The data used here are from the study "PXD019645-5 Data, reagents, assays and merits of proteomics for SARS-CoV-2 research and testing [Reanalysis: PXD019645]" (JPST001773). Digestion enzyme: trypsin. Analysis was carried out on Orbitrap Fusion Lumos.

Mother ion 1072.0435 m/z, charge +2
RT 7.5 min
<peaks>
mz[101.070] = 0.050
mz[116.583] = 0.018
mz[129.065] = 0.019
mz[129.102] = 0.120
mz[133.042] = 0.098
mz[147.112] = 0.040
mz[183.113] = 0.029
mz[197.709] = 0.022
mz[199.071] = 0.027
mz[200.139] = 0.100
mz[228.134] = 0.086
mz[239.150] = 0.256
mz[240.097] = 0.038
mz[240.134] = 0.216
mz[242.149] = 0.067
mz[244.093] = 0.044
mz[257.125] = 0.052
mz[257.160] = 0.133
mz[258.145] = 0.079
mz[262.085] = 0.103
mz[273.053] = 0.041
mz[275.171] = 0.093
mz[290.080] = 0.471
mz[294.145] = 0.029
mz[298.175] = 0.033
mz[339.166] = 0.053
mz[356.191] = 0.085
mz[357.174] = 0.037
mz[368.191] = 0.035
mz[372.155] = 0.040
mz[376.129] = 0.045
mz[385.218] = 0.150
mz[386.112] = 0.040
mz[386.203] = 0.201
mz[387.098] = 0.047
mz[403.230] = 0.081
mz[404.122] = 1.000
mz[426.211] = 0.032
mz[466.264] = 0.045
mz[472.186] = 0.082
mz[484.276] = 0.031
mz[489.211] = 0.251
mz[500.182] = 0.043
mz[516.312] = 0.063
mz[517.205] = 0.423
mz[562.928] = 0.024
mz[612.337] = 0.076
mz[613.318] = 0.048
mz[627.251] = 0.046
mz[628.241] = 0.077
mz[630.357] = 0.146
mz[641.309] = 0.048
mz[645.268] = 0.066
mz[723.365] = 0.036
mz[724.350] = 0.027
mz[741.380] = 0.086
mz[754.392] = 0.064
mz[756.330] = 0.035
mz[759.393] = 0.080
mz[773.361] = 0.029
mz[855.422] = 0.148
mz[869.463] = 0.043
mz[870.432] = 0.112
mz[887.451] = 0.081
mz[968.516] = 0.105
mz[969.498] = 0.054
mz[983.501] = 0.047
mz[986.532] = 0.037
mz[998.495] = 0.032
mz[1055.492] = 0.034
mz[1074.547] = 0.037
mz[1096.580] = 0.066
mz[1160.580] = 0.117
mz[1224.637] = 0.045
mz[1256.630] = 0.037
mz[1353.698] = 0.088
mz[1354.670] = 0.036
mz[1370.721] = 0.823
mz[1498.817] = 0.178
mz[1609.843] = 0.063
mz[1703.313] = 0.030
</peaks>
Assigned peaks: 147.112 y1 +K, 275.171 y2 +Q, 403.230 y3 +Q, 516.312 y4 +I, 630.357 y5 +N, 759.393 y6 +E, 887.451 y7 +Q, 986.532 y8 +V, 1160.580 y10 +SS, 1370.721 y12 +PL, 1498.817 y13 +K, 290.080 b2 +C[+57.0215]E, 404.122 b3 +N, 517.205 b4 +I, 645.268 b5 +Q, 773.361 b6 +K, 983.501 b8 +PL, 1256.630 b11 +SSV, 129.102 y1-H2O, 257.160 y2-H2O, 258.145 y2-NH3, 385.218 y3-H2O, 386.203 y3-NH3, 741.380 y6-H2O, 870.432 y7-NH3, 968.516 y8-H2O, 969.498 y8-NH3, 1353.698 y12-NH3, 1609.843 y14-NH3, 386.112 b3-H2O, 387.098 b3-NH3, 500.182 b4-NH3, 627.251 b5-H2O, 628.241 b5-NH3, 756.330 b6-NH3, 133.042 a1, 262.085 a2, 376.129 a3, 489.211 a4, 200.139 int(NI-CO), 228.134 int(NI), 242.149 int(IQ), 244.093 int(EN), 257.125 int(QQ), 298.175 int(PLS), 339.166 int(ENI-H2O), 356.191 int(NIQ), 357.174 int(ENI), 484.276 int(PLSSV), 612.337 int(PLSSVQ), 101.070 immonium Q
Possible sequences:
#1 C[+57.0215]ENIQKPLSSVQENIQQK - very strong, 99%
Chemical formula: C89H151N27O32S
Calculated mass: 2142.0739 Da
Bonds covered: 14 of 17
Observed mass: 2142.072 Da
Residues the ladder does not order: C1-E2, P7-L8